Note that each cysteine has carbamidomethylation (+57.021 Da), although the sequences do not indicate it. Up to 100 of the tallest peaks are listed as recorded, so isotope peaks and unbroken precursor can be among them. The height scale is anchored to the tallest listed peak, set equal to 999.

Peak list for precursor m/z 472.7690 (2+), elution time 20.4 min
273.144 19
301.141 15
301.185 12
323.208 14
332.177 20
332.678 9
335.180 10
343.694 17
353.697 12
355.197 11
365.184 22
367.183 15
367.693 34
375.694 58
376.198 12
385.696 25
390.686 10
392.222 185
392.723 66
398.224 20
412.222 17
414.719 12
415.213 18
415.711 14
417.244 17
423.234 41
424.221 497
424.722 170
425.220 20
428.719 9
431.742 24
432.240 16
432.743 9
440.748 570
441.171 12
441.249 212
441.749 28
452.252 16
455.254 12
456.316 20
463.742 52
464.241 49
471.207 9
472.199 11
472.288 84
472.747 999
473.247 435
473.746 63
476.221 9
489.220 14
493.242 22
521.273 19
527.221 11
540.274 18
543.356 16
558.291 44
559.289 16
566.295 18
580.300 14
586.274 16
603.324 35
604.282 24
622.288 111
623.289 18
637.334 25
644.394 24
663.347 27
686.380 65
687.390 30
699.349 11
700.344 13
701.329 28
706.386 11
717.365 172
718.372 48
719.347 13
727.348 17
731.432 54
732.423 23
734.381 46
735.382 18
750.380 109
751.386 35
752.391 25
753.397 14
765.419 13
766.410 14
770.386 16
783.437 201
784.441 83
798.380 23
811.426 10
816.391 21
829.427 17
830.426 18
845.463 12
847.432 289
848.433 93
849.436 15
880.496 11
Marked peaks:
417.244,y3 +LER
603.324,y4 +W
717.365,y5 +N
845.463,y6 +K
423.234,y6++
699.349,y5-H2O
700.344,y5-NH3
414.719,y6-NH3++
718.372,y5 isotope
First choice: VKNWLER, fairly confident, 90%
Modifications: none
Bonds covered: 4 of 6
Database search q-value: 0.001
From protein: Mechanosensitive channel MscK (mscK, P77338)
Protein positions: 318-324

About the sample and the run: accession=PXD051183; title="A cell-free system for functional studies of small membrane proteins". The sample comes from Escherichia coli. Anti-FLAG co-IP eluates in SLS, reduced with TCEP, alkylated with iodoacetamide, SP3 trypsin digestion, C18 cleanup; nanoLC C18 40 min gradient on Orbitrap Exploris 480, data-dependent MS/MS. Sample conditions: extract: anti-FLAG magnetic bead pull-down. Digestion enzyme: trypsin. Run on Orbitrap Exploris 480.